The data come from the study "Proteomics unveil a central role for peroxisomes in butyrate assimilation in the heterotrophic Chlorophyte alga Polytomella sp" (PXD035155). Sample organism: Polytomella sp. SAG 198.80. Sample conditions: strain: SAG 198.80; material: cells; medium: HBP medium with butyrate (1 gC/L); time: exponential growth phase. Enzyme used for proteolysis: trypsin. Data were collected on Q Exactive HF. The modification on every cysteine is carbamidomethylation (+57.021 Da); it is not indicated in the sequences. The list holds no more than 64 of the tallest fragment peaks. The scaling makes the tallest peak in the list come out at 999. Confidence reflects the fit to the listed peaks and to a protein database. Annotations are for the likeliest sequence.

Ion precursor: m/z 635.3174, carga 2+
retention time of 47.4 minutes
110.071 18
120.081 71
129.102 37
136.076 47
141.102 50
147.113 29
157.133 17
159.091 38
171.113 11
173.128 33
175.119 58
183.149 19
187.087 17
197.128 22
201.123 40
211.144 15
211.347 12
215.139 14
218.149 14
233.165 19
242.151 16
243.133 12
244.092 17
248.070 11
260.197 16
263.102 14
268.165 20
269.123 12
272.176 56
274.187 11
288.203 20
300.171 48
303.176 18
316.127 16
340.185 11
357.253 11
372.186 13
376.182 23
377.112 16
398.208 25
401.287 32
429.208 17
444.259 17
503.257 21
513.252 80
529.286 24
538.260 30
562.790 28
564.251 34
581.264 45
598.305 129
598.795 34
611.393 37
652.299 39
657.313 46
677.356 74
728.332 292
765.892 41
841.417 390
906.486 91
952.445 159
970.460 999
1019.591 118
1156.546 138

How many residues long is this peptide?
9 residues in total.

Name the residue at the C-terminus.
Arginine (R)

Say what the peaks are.
y_1 175.119 | y_4 581.264 | y_5 728.332 | y_6 841.417 | y_7 970.460 | y_8 1156.546 | b_2 300.171 | b_3 429.208 | y_4-NH3 564.251 | y_7-H2O 952.445 | a_2 272.176 | EL-CO internal 215.139 | EL internal 243.133 | WE internal 316.127 | LFNY internal 538.260 | imm(F) 120.081 | imm(Y) 136.076 | imm(W) 159.091

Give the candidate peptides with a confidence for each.
LWELFNYER
ID confidence: high, 99%

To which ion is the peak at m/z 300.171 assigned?
That peak, m/z 300.171, is b_2: the first 2 residues (LW), charge 1+.

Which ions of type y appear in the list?
y1, y4, y5, y6, y7 and y8.